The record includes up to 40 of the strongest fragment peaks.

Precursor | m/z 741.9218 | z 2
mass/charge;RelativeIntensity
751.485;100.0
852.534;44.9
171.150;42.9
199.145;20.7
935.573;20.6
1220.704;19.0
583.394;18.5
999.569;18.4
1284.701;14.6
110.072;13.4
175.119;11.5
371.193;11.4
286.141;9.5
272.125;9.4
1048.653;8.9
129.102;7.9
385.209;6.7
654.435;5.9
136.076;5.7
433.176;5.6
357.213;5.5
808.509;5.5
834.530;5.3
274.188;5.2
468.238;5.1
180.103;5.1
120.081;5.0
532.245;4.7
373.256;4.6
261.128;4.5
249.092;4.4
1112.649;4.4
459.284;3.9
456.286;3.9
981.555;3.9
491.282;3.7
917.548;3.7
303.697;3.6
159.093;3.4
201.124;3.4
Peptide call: VVGDLM(+15.99)TPAPLVVR
Assignment confidence: high
Cleavages seen: 10 of 13
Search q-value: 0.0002
Explained peaks: y7 = 751.49, y8 = 852.53, a2 = 171.15, b2 = 199.15, y9-CH4SO = 935.57, y12-CH4SO = 1220.70, y5 = 583.39, y9 = 999.57, y12 = 1284.70, y1 = 175.12, b4 = 371.19, GDL internal = 286.14, VGD internal = 272.13, y10-CH4SO = 1048.65, VGDL internal = 385.21, y6 = 654.44, GDLM(+15.99) internal = 433.18, y8-H2O = 834.53, y2 = 274.19, y3 = 373.26, LM(+15.99) internal = 261.13, M(+15.99)T internal = 249.09, y10 = 1112.65, y9-H2O = 981.56, y9-H2O++ = 491.28

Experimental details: The peptides come from proteins digested with trypsin. The method of fragmentation was HCD.